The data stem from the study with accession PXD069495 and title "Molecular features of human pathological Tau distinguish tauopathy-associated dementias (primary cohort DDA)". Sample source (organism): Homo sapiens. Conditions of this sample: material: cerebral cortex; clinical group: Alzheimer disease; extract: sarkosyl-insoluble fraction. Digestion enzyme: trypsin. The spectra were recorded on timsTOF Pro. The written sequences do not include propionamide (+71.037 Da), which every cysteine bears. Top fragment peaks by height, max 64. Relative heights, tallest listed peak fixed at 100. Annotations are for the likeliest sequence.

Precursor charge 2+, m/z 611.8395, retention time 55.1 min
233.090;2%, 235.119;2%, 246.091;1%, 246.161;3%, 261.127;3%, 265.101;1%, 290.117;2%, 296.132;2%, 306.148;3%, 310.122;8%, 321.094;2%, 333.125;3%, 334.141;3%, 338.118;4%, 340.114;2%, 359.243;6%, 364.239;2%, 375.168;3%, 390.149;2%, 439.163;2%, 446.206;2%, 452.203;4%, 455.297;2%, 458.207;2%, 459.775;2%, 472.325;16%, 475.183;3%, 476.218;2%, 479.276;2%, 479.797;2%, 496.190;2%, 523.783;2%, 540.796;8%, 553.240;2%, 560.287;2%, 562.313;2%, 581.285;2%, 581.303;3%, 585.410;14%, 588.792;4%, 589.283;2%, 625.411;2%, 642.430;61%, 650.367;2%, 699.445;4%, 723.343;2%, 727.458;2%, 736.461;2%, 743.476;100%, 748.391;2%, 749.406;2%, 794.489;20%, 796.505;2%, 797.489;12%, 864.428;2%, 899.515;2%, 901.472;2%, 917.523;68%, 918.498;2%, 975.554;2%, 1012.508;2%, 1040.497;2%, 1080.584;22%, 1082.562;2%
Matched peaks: y2 at 246.161 | b3 at 306.148 | internal YC-CO at 310.122 | internal CTG at 333.125 | internal YC at 338.118 | y3 at 359.243 | internal YCT at 439.163 | internal CTGL at 446.206 | y4-NH3 at 455.297 | y4 at 472.325 | internal YCTG at 496.190 | y9²⁺ at 540.796 | y5 at 585.410 | y6-NH3 at 625.411 | y6 at 642.430 | y7 at 743.476 | b8 at 864.428 | y8-H2O at 899.515 | y8 at 917.523 | y9 at 1080.584
Peptide call: AAYCTGLLLAR (0.99)
Formula: C54H91N15O15S; Matched intensity: 73%; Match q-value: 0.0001; From protein: Large ribosomal subunit protein uL18 (RPL5, P46777); Location: 97-107; Organism: Homo sapiens; Observed mass: 1221.664 Da; Residues whose order the peaks leave open: A10-R11